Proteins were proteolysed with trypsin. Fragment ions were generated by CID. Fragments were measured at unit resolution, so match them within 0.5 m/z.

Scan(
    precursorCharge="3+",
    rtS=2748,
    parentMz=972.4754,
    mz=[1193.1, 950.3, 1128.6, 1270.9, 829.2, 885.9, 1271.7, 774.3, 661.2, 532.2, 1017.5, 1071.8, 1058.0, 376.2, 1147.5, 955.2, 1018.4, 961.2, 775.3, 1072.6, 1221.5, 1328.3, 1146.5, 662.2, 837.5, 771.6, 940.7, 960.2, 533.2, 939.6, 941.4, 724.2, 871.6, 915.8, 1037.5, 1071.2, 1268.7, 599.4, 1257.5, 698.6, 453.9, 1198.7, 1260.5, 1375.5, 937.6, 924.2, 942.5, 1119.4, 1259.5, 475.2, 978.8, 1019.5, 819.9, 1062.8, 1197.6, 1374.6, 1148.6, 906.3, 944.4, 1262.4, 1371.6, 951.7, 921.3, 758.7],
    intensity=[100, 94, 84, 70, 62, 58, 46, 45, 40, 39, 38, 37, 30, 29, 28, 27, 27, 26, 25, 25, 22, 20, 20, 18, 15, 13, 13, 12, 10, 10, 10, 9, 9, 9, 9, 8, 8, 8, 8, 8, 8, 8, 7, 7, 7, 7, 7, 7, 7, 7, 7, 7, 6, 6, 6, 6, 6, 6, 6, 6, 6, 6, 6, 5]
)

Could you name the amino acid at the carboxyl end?
Arginine, symbol R.

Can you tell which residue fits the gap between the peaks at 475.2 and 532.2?
Observed difference: 57.0. Matching residue: glycine (G). Residue mass: 57.0.

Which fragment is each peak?
y3 at 376.2 | y4 at 475.2 | y5 at 532.2 | y6 at 661.2 | y7 at 774.3 | y9 at 1017.5 | y10 at 1146.5 | y11 at 1259.5 | y12 at 1374.6 | y16++ at 939.6 | b4 at 724.2 | b5 at 837.5 | b7 at 1037.5 | b8 at 1197.6 | b8++ at 599.4 | b11++ at 771.6 | b12++ at 829.2 | b13++ at 885.9 | b14++ at 950.3 | b16++ at 1071.8 | b19++ at 1221.5 | b20++ at 1270.9 | b22++ at 1371.6 | b6-H2O at 906.3 | b12-H2O++ at 819.9 | b14-NH3++ or b14-H2O++ at 941.4 | y5 iso1 at 533.2 | y6 iso1 at 662.2 | y7 iso1 at 775.3 | y9 iso1 at 1018.4

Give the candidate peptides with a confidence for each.
- (+229.16)-EHEVLSLC(+57.02)SEQDIEGWLEGVNSR (prob. 99%)

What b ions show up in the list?
b4, b5, b7, b8, b11, b12, b13, b14, b16, b19, b20 and b22.

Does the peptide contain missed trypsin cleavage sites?
No.

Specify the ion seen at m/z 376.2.
m/z 376.2 is identified as y3, representing the last 3 residues (NSR), charge 1+.

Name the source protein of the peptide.
Sorting nexin-18 (SNX18, Q96RF0), residues 23 to 45.